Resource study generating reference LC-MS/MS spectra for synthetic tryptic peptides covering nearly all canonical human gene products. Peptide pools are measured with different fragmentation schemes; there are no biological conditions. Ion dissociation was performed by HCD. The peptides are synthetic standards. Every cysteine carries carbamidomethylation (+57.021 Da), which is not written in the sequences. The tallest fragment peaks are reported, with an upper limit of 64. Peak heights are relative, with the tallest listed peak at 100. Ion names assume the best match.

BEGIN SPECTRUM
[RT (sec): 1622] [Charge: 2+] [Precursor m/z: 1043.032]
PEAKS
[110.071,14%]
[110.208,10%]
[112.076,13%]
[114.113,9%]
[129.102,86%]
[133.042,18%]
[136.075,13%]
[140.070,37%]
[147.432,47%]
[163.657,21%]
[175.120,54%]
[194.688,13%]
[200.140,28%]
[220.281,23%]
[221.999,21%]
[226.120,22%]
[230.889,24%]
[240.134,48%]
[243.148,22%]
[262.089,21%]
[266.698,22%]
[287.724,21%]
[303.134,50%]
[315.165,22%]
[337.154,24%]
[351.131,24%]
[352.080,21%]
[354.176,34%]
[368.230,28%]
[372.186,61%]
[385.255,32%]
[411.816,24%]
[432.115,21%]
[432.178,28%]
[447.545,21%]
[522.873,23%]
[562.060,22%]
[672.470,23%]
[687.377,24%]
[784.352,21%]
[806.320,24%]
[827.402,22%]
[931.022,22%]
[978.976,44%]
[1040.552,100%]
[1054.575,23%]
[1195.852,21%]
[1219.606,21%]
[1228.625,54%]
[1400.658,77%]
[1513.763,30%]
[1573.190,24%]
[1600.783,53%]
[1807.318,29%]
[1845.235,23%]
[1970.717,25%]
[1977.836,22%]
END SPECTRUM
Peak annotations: 175.120 [y1 +R]; 385.255 [y3 +PL]; 687.377 [y6 +QSS]; 1040.552 [y9 +PQQ]; 1228.625 [y11 +ST]; 1400.658 [y13 +GD]; 1513.763 [y14 +I]; 1600.783 [y15 +S]; 372.186 [b3 +EKN]; 368.230 [y3-NH3]; 240.134 [b2-H2O]; 354.176 [b3-H2O]; 315.165 [int. NIS]
Candidate: EKNISIGDSTPQQQSSPLR - very strong, 99%
Chemical formula: C86H145N27O33
Monoisotopic mass: 2084.0498 Da
Matched intensity: 36%
Backbone bonds with an ion: 9 of 18